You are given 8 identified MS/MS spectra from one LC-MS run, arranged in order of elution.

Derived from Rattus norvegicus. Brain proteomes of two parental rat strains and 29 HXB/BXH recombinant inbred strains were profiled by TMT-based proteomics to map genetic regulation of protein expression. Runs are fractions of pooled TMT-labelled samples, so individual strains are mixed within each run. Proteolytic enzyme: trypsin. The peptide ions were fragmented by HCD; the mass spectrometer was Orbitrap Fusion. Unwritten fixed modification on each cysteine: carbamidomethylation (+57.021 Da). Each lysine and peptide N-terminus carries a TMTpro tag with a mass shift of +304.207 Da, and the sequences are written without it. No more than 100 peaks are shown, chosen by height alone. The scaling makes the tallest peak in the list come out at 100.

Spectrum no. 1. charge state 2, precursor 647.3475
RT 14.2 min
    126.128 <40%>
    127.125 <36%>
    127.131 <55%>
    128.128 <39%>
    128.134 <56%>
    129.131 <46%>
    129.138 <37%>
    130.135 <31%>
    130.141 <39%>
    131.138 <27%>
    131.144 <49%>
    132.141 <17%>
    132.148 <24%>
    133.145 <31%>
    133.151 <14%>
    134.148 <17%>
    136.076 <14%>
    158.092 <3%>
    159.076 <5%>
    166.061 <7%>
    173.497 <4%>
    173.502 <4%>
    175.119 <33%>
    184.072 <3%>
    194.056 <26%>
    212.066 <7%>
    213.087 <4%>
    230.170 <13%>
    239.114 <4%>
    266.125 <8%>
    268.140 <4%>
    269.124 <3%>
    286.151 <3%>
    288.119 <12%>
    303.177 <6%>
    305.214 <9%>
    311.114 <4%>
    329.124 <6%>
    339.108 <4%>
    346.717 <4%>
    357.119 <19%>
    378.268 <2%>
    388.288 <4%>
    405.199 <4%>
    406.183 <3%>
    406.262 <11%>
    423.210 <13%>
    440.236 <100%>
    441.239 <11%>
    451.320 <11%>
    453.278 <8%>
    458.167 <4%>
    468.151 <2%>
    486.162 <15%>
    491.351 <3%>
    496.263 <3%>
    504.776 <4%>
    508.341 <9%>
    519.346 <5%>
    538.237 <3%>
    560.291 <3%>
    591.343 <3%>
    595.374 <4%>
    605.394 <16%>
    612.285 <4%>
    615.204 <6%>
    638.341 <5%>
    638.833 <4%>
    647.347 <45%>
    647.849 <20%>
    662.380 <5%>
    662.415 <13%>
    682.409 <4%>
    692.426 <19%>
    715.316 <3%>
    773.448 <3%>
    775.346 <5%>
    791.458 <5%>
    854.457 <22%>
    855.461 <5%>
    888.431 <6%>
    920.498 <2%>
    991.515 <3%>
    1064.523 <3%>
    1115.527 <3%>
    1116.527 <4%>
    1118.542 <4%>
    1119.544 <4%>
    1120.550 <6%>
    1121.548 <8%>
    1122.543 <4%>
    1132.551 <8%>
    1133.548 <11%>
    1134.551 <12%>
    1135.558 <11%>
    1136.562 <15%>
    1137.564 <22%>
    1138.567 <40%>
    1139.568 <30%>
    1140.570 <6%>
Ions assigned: 175.119 -> y1 +R, 303.177 -> y2 +Q, 440.236 -> y3 +H, 612.285 -> y5 +GD, 775.346 -> y6 +Y, 888.431 -> y7 +I, 406.262 -> b1 +T, 519.346 -> b2 +I, 682.409 -> b3 +Y, 854.457 -> b5 +GD, 991.515 -> b6 +H, 496.263 -> b6^2, 560.291 -> b7^2 +Q, 158.092 -> y1-NH3, 286.151 -> y2-NH3, 423.210 -> y3-NH3, 538.237 -> y4-NH3, 378.268 -> a1, 491.351 -> a2, 638.341 -> p-H2O^2, 638.833 -> p-NH3^2, 647.347 -> p^2, 136.076 -> Imm-Y, 305.214 -> tag ion, 126.128 -> tag reporter, 127.125 -> tag reporter, 127.131 -> tag reporter, 128.128 -> tag reporter, 128.134 -> tag reporter, 129.131 -> tag reporter, 129.138 -> tag reporter, 130.135 -> tag reporter, 130.141 -> tag reporter, 131.138 -> tag reporter, 131.144 -> tag reporter, 132.141 -> tag reporter, 132.148 -> tag reporter, 133.145 -> tag reporter, 133.151 -> tag reporter, 134.148 -> tag reporter, 441.239 -> y3 M+1, 647.849 -> p^2 M+1, 855.461 -> b5 M+1
Possible identities:
- TIYGDHQR (confidence 0.99)
Chemical formula: C50[13C]7H89N15[15N]2O17
Error: +0.5 ppm
Order not shown by the fragments: G4-D5

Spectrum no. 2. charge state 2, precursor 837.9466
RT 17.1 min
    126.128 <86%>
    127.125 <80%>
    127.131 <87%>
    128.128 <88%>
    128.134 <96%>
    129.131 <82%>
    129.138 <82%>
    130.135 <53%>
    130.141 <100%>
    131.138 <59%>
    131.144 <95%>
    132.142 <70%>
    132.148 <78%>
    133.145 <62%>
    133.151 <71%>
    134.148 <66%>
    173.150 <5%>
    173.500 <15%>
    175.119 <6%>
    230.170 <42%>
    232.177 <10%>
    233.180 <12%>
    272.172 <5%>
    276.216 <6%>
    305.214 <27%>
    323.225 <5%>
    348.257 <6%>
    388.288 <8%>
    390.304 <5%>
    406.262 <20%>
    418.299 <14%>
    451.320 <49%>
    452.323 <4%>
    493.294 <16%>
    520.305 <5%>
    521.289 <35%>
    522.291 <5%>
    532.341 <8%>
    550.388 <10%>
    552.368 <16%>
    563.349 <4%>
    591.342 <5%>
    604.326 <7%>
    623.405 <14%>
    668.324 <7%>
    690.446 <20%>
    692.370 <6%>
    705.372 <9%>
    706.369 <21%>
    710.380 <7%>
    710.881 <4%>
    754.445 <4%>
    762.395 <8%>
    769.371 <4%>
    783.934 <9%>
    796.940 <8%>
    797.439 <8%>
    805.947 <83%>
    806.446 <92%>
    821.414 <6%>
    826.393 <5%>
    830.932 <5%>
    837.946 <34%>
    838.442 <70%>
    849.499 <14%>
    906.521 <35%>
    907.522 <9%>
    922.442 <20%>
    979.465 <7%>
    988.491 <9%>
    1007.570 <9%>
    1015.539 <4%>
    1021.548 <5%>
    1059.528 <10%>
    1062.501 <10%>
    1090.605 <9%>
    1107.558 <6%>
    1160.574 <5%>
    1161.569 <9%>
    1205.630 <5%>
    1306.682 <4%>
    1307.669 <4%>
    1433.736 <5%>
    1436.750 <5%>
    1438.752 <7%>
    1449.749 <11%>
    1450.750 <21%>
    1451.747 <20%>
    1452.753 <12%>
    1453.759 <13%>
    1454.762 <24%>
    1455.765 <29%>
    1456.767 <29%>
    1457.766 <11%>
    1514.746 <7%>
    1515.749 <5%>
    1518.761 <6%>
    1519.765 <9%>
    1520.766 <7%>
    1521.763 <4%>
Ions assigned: 451.320 -> y1 +K, 552.368 -> y2 +T, 623.405 -> y3 +A, 849.499 -> y5 +PE, 906.521 -> y6 +G, 1007.570 -> y7 +T, 406.262 -> b1 +T, 521.289 -> b2 +D, 668.324 -> b3 +M(ox), 769.371 -> b4 +T, 826.393 -> b5 +G, 1090.605 -> y8-CH4SO, 1205.630 -> y9-CH4SO, 604.326 -> b3-CH4SO, 705.372 -> b4-CH4SO, 762.395 -> b5-CH4SO, 988.491 -> b7-CH4SO, 1059.528 -> b8-CH4SO, 1160.574 -> b9-CH4SO, 493.294 -> a2, 805.947 -> p-CH4SO^2, 837.946 -> p^2, 305.214 -> tag ion, 126.128 -> tag reporter, 127.125 -> tag reporter, 127.131 -> tag reporter, 128.128 -> tag reporter, 128.134 -> tag reporter, 129.131 -> tag reporter, 129.138 -> tag reporter, 130.135 -> tag reporter, 130.141 -> tag reporter, 131.138 -> tag reporter, 131.144 -> tag reporter, 132.142 -> tag reporter, 132.148 -> tag reporter, 133.145 -> tag reporter, 133.151 -> tag reporter, 134.148 -> tag reporter, 452.323 -> y1 M+1, 522.291 -> b2 M+1, 806.446 -> p-CH4SO^2 M+1, 907.522 -> y6 M+1
Possible identities:
- TDM(ox)TGPEATK (confidence 0.99)
Chemical formula: C58[13C]14H121N13[15N]4O25S
Error: -0.3 ppm
Order not shown by the fragments: P6-E7

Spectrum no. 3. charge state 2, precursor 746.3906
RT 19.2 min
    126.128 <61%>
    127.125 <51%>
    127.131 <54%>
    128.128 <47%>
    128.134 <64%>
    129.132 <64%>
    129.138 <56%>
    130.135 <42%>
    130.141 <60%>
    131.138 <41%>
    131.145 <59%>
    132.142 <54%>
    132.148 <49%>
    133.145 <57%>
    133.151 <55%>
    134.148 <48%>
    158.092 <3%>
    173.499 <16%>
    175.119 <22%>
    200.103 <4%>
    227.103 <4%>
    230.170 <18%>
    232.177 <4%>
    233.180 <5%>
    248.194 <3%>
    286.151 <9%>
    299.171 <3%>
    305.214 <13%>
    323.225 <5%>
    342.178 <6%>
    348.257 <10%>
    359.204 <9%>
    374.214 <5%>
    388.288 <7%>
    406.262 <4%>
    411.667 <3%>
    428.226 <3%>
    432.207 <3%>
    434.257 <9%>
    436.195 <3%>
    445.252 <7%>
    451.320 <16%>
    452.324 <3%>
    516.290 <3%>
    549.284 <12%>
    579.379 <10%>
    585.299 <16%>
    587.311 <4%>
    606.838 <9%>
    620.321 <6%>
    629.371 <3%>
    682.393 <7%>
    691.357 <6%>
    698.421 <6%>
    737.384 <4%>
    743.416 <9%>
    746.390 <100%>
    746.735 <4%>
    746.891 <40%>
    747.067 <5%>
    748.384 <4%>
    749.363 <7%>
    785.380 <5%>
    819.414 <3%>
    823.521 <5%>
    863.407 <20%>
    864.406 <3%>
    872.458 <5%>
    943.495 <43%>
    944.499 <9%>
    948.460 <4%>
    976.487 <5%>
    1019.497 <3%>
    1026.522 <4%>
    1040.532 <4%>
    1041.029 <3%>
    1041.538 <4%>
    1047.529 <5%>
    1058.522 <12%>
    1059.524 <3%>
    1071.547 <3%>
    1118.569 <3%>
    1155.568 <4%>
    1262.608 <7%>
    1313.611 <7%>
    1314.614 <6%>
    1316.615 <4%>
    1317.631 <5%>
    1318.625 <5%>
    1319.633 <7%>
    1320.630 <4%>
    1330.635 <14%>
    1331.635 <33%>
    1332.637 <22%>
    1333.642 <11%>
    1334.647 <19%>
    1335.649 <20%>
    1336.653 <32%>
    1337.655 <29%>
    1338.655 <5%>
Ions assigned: 175.119 -> y1 +R, 374.214 -> y3 +AQ, 445.252 -> y4 +A, 516.290 -> y5 +A, 629.371 -> y6 +L, 743.416 -> y7 +N, 872.458 -> y8 +E, 943.495 -> y9 +A, 1058.522 -> y10 +D, 434.257 -> b1 +E, 549.284 -> b2 +D, 620.321 -> b3 +A, 749.363 -> b4 +E, 863.407 -> b5 +N, 976.487 -> b6 +L, 1047.529 -> b7 +A, 1118.569 -> b8 +A, 158.092 -> y1-NH3, 286.151 -> y2-NH3, 428.226 -> y4-NH3, 406.262 -> a1, 737.384 -> p-H2O^2, 746.390 -> p^2, 299.171 -> NLA internal, 342.178 -> AAAQ internal, 305.214 -> tag ion, 126.128 -> tag reporter, 127.125 -> tag reporter, 127.131 -> tag reporter, 128.128 -> tag reporter, 128.134 -> tag reporter, 129.132 -> tag reporter, 129.138 -> tag reporter, 130.135 -> tag reporter, 130.141 -> tag reporter, 131.138 -> tag reporter, 131.145 -> tag reporter, 132.142 -> tag reporter, 132.148 -> tag reporter, 133.145 -> tag reporter, 133.151 -> tag reporter, 134.148 -> tag reporter, 746.891 -> p^2 M+1, 864.406 -> b5 M+1, 944.499 -> y9 M+1, 1059.524 -> y10 M+1
Possible identities:
- EDAENLAAAQR (confidence 0.99)
Chemical formula: C55[13C]7H103N17[15N]2O23
Error: +1.1 ppm
Order not shown by the fragments: A9-Q10
Apparently also in the isolation window: KGSSDELQAEPEPSR [z=3] - 359.204 -> y3, 585.299 -> y5, 785.380 -> y7, 1026.522 -> y9, 1155.568 -> y10

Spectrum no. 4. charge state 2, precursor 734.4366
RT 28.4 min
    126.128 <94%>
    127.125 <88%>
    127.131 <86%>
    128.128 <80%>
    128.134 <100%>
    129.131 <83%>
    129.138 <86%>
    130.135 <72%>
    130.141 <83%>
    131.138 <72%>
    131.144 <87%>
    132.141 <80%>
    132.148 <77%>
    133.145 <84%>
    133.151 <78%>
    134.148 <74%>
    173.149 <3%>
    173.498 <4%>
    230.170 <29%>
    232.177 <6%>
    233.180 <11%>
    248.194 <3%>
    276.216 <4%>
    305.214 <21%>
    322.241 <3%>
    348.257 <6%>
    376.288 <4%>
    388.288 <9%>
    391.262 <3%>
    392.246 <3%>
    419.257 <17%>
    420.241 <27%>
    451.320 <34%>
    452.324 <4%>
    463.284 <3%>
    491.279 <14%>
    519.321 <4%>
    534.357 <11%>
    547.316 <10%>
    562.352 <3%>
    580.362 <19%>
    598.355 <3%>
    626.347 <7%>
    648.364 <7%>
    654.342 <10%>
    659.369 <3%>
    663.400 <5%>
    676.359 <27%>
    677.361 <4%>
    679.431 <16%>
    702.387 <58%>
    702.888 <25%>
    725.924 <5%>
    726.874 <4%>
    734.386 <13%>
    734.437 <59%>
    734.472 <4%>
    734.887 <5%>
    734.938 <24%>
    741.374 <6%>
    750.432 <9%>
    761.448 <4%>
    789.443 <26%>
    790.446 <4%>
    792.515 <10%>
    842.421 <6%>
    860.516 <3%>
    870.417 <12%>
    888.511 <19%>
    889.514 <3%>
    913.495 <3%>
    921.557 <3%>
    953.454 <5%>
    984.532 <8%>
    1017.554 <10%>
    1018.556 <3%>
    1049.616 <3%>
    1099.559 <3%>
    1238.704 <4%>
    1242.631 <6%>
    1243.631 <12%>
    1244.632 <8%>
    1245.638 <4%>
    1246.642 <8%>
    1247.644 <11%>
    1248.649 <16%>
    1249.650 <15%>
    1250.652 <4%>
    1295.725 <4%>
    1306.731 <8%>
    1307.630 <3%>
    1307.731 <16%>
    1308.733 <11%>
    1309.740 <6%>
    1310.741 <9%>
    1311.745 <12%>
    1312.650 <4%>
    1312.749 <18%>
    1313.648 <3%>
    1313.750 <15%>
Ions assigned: 451.320 -> y1 +K, 580.362 -> y2 +E, 679.431 -> y3 +V, 792.515 -> y4 +L, 921.557 -> y5 +E, 1049.616 -> y6 +Q, 419.257 -> b1 +N, 547.316 -> b2 +Q, 676.359 -> b3 +E, 789.443 -> b4 +L, 888.511 -> b5 +V, 1017.554 -> b6 +E, 562.352 -> y2-H2O, 391.262 -> a1, 519.321 -> a2, 648.364 -> a3, 761.448 -> a4, 860.516 -> a5, 725.924 -> p-NH3^2, 734.437 -> p^2, 305.214 -> tag ion, 126.128 -> tag reporter, 127.125 -> tag reporter, 127.131 -> tag reporter, 128.128 -> tag reporter, 128.134 -> tag reporter, 129.131 -> tag reporter, 129.138 -> tag reporter, 130.135 -> tag reporter, 130.141 -> tag reporter, 131.138 -> tag reporter, 131.144 -> tag reporter, 132.141 -> tag reporter, 132.148 -> tag reporter, 133.145 -> tag reporter, 133.151 -> tag reporter, 134.148 -> tag reporter, 452.324 -> y1 M+1, 677.361 -> b3 M+1, 734.938 -> p^2 M+1, 790.446 -> b4 M+1, 889.514 -> b5 M+1, 1018.556 -> b6 M+1
Possible identities:
- NQELVEK (confidence 0.99)
Chemical formula: C52[13C]14H112N12[15N]4O20
Error: -0.2 ppm
Order not shown by the fragments: none

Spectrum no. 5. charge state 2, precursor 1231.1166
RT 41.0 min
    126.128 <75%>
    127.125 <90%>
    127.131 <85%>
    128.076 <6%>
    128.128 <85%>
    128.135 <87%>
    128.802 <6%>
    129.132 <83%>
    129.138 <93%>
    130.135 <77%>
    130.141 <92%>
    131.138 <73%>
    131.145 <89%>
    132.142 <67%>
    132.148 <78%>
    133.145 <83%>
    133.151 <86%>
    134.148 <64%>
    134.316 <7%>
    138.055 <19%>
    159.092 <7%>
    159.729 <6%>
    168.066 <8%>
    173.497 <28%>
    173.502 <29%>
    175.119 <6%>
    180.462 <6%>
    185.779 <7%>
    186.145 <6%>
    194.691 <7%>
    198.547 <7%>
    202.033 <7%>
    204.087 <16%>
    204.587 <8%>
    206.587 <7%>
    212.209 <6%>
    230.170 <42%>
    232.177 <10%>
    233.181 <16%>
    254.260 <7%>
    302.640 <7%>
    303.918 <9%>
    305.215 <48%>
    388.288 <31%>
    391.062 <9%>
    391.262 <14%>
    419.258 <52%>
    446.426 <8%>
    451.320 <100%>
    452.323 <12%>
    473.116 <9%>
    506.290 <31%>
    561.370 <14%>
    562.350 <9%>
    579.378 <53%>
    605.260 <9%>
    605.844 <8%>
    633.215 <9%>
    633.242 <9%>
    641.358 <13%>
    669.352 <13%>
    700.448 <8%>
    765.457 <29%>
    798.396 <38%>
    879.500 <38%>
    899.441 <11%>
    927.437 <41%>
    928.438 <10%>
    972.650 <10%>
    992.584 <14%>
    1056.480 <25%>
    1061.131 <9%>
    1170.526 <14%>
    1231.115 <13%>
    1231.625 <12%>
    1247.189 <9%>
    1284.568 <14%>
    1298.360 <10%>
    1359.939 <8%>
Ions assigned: 451.320 -> y1 +K, 579.378 -> y2 +Q, 765.457 -> y3 +W, 879.500 -> y4 +N, 992.584 -> y5 +I, 419.258 -> b1 +N, 506.290 -> b2 +S, 669.352 -> b3 +Y, 798.396 -> b4 +E, 927.437 -> b5 +E, 1056.480 -> b6 +E, 1170.526 -> b7 +N, 1284.568 -> b8 +N, 561.370 -> y2-H2O, 562.350 -> y2-NH3, 391.262 -> a1, 641.358 -> a3, 899.441 -> a5, 1231.115 -> p^2, 159.092 -> Imm-W, 305.215 -> tag ion, 126.128 -> tag reporter, 127.125 -> tag reporter, 127.131 -> tag reporter, 128.128 -> tag reporter, 128.135 -> tag reporter, 129.132 -> tag reporter, 129.138 -> tag reporter, 130.135 -> tag reporter, 130.141 -> tag reporter, 131.138 -> tag reporter, 131.145 -> tag reporter, 132.142 -> tag reporter, 132.148 -> tag reporter, 133.145 -> tag reporter, 133.151 -> tag reporter, 134.148 -> tag reporter, 452.323 -> y1 M+1, 928.438 -> b5 M+1, 1231.625 -> p^2 M+1
Possible identities:
- NSYEEENNGQINWQK (confidence 0.99)
Chemical formula: C94[13C]14H163N25[15N]4O36
Error: +0.8 ppm
Order not shown by the fragments: G9-Q10

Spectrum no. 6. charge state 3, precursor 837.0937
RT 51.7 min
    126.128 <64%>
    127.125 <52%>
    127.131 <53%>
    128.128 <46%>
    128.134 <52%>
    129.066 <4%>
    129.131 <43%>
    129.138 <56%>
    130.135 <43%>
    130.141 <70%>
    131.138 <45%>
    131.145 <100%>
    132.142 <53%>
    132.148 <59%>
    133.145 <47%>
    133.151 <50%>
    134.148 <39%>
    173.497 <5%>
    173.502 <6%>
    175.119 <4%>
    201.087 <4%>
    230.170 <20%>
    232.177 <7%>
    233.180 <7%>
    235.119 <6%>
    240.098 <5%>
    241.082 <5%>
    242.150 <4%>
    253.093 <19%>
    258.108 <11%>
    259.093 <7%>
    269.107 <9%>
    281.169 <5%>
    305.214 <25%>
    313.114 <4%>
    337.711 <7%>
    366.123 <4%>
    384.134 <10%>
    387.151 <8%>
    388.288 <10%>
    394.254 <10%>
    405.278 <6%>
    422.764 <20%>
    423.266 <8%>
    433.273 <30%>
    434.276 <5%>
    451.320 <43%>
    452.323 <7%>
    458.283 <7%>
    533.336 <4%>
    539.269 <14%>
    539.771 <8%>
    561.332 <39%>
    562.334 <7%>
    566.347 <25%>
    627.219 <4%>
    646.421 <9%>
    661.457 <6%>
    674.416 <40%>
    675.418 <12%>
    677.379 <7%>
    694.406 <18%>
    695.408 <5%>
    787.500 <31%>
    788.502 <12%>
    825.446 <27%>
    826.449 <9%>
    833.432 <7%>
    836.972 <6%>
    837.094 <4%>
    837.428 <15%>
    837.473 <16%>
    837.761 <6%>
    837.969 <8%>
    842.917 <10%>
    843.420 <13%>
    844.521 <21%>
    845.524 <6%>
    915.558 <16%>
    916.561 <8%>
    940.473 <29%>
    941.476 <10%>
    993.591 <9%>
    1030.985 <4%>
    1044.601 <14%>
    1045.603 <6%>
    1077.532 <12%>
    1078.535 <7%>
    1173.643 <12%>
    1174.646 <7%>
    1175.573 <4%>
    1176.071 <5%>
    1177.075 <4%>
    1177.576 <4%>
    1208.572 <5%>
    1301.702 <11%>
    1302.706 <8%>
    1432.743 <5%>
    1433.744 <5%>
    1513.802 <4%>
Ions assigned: 451.320 -> y1 +K, 566.347 -> y2 +D, 694.406 -> y3 +Q, 825.446 -> y4 +M, 940.473 -> y5 +D, 1077.532 -> y6 +H, 539.269 -> y6^2, 1208.572 -> y7 +M, 433.273 -> b1 +Q, 561.332 -> b2 +Q, 674.416 -> b3 +L, 787.500 -> b4 +L, 844.521 -> b5 +G, 915.558 -> b6 +A, 1044.601 -> b7 +E, 1173.643 -> b8 +E, 1301.702 -> b9 +Q, 1432.743 -> b10 +M, 842.917 -> b12^2 +HD, 677.379 -> y3-NH3, 405.278 -> a1, 533.336 -> a2, 646.421 -> a3, 837.094 -> p^3, 129.066 -> GA internal, 201.087 -> AE internal, 240.098 -> EQ-H2O internal, 241.082 -> EE-H2O internal, 242.150 -> QL internal, 253.093 -> HD internal, 258.108 -> EQ internal, 259.093 -> EE internal, 269.107 -> MH internal, 384.134 -> MHD internal, 387.151 -> EEQ internal, 305.214 -> tag ion, 126.128 -> tag reporter, 127.125 -> tag reporter, 127.131 -> tag reporter, 128.128 -> tag reporter, 128.134 -> tag reporter, 129.131 -> tag reporter, 129.138 -> tag reporter, 130.135 -> tag reporter, 130.141 -> tag reporter, 131.138 -> tag reporter, 131.145 -> tag reporter, 132.142 -> tag reporter, 132.148 -> tag reporter, 133.145 -> tag reporter, 133.151 -> tag reporter, 134.148 -> tag reporter, 434.276 -> b1 M+1, 452.323 -> y1 M+1, 539.771 -> y6^2 M+1, 562.334 -> b2 M+1, 675.418 -> b3 M+1, 695.408 -> y3 M+1, 788.502 -> b4 M+1, 826.449 -> y4 M+1, 843.420 -> b12^2 M+1, 845.524 -> b5 M+1, 916.561 -> b6 M+1, 941.476 -> y5 M+1, 1045.603 -> b7 M+1, 1078.535 -> y6 M+1, 1174.646 -> b8 M+1, 1302.706 -> b9 M+1, 1433.744 -> b10 M+1
Possible identities:
- QQLLGAEEQMHDMQDK (confidence 0.99)
Chemical formula: C93[13C]14H175N25[15N]4O35S2
Error: -0.2 ppm
Order not shown by the fragments: none

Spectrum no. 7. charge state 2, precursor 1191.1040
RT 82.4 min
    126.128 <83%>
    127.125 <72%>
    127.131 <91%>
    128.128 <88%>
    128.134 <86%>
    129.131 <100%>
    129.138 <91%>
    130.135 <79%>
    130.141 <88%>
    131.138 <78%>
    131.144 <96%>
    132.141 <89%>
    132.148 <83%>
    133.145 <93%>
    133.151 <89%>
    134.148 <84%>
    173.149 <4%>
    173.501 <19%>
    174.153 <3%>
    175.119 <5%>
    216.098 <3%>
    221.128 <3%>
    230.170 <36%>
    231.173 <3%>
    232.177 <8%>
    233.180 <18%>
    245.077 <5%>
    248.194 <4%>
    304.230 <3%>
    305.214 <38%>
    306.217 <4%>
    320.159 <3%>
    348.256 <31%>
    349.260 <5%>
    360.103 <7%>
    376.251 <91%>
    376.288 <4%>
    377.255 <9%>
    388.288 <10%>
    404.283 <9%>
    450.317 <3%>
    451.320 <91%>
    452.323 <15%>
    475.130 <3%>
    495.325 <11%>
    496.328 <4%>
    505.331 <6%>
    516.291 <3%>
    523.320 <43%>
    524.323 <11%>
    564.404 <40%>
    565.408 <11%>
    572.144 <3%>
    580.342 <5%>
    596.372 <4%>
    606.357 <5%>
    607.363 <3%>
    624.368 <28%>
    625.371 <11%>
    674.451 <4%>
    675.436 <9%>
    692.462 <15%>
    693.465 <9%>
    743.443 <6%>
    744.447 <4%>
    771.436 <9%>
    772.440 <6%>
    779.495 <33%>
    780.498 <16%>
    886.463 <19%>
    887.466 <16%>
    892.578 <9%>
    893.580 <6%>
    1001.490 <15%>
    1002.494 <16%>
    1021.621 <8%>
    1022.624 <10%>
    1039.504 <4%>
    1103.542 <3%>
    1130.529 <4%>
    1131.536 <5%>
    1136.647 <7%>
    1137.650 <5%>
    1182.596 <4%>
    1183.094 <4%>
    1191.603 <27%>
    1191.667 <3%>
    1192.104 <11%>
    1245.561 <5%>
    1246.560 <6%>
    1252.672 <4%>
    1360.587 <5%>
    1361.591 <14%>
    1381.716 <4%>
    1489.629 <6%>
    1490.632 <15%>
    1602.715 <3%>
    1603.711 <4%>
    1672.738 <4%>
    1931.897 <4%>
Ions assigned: 451.320 -> y1 +K, 564.404 -> y2 +L, 692.462 -> y3 +Q, 779.495 -> y4 +S, 892.578 -> y5 +L, 1021.621 -> y6 +E, 1136.647 -> y7 +D, 376.251 -> b1 +A, 523.320 -> b2 +F, 624.368 -> b3 +T, 771.436 -> b4 +F, 886.463 -> b5 +D, 1001.490 -> b6 +D, 1130.529 -> b7 +E, 1245.561 -> b8 +D, 1360.587 -> b9 +D, 1489.629 -> b10 +E, 1602.715 -> b11 +L, 674.451 -> y3-H2O, 675.436 -> y3-NH3, 606.357 -> b3-H2O, 348.256 -> a1, 495.325 -> a2, 596.372 -> a3, 743.443 -> a4, 1182.596 -> p-NH3^2, 216.098 -> SQ internal, 245.077 -> DE internal, 360.103 -> DDE internal, 475.130 -> DDED internal, 305.214 -> tag ion, 126.128 -> tag reporter, 127.125 -> tag reporter, 127.131 -> tag reporter, 128.128 -> tag reporter, 128.134 -> tag reporter, 129.131 -> tag reporter, 129.138 -> tag reporter, 130.135 -> tag reporter, 130.141 -> tag reporter, 131.138 -> tag reporter, 131.144 -> tag reporter, 132.141 -> tag reporter, 132.148 -> tag reporter, 133.145 -> tag reporter, 133.151 -> tag reporter, 134.148 -> tag reporter, 306.217 -> tag ion M+1, 349.260 -> a1 M+1, 377.255 -> b1 M+1, 452.323 -> y1 M+1, 496.328 -> a2 M+1, 524.323 -> b2 M+1, 565.408 -> y2 M+1, 607.363 -> b3-H2O M+1, 625.371 -> b3 M+1, 693.465 -> y3 M+1, 744.447 -> a4 M+1, 772.440 -> b4 M+1, 780.498 -> y4 M+1, 887.466 -> b5 M+1, 893.580 -> y5 M+1, 1002.494 -> b6 M+1, 1022.624 -> y6 M+1, 1131.536 -> b7 M+1, 1137.650 -> y7 M+1, 1183.094 -> p-NH3^2 M+1, 1246.560 -> b8 M+1, 1603.711 -> b11 M+1
Possible identities:
- AFTFDDEDDELSQLK (confidence 0.99)
Chemical formula: C93[13C]14H163N19[15N]4O37
Error: +0.1 ppm
Order not shown by the fragments: none

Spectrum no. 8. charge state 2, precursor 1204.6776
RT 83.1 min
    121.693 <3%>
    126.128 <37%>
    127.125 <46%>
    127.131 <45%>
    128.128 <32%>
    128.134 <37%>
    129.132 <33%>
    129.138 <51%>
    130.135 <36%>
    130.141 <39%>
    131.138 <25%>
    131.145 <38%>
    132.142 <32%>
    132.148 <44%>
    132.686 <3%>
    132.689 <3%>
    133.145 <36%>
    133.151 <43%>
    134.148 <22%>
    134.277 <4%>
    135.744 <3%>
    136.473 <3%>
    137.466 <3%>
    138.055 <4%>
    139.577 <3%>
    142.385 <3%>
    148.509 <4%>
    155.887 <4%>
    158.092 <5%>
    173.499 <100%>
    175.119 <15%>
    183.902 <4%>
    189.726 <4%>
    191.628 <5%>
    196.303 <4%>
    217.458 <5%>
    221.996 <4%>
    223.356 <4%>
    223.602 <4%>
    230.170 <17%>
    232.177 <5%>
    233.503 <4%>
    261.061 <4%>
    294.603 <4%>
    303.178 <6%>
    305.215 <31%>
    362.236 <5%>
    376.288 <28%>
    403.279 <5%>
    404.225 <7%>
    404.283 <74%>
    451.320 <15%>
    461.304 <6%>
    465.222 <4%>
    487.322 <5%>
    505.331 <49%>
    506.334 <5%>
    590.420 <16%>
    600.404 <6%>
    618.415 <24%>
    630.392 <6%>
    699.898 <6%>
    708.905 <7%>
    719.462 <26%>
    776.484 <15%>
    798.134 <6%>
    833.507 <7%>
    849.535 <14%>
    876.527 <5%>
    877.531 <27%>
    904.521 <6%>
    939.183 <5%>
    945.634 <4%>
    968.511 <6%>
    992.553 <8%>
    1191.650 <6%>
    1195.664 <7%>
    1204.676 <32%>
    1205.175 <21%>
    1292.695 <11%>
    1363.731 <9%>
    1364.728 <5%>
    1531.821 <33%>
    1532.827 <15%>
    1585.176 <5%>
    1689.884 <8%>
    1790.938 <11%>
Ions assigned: 175.119 -> y1 +R, 303.178 -> y2 +Q, 404.225 -> y3 +T, 630.392 -> y5 +LI, 992.553 -> y8 +AQY, 1191.650 -> y10 +QA, 1292.695 -> y11 +T, 1363.731 -> y12 +A, 1531.821 -> y14 +PA, 1689.884 -> y16 +GT, 1790.938 -> y17 +T, 404.283 -> b1 +V, 505.331 -> b2 +T, 618.415 -> b3 +I, 719.462 -> b4 +T, 776.484 -> b5 +G, 877.531 -> b6 +T, 158.092 -> y1-NH3, 487.322 -> b2-H2O, 600.404 -> b3-H2O, 376.288 -> a1, 590.420 -> a3, 849.535 -> a6, 1195.664 -> p-H2O^2, 1204.676 -> p^2, 305.215 -> tag ion, 126.128 -> tag reporter, 127.125 -> tag reporter, 127.131 -> tag reporter, 128.128 -> tag reporter, 128.134 -> tag reporter, 129.132 -> tag reporter, 129.138 -> tag reporter, 130.135 -> tag reporter, 130.141 -> tag reporter, 131.138 -> tag reporter, 131.145 -> tag reporter, 132.142 -> tag reporter, 132.148 -> tag reporter, 133.145 -> tag reporter, 133.151 -> tag reporter, 134.148 -> tag reporter, 506.334 -> b2 M+1, 1205.175 -> p^2 M+1, 1364.728 -> y12 M+1, 1532.827 -> y14 M+1
Possible identities:
- VTITGTPAATQAAQYLITQR (confidence 0.99)
Chemical formula: C100[13C]7H179N27[15N]2O33
Error: +0.4 ppm
Order not shown by the fragments: P7-A8, Q11-A12, A13-Y15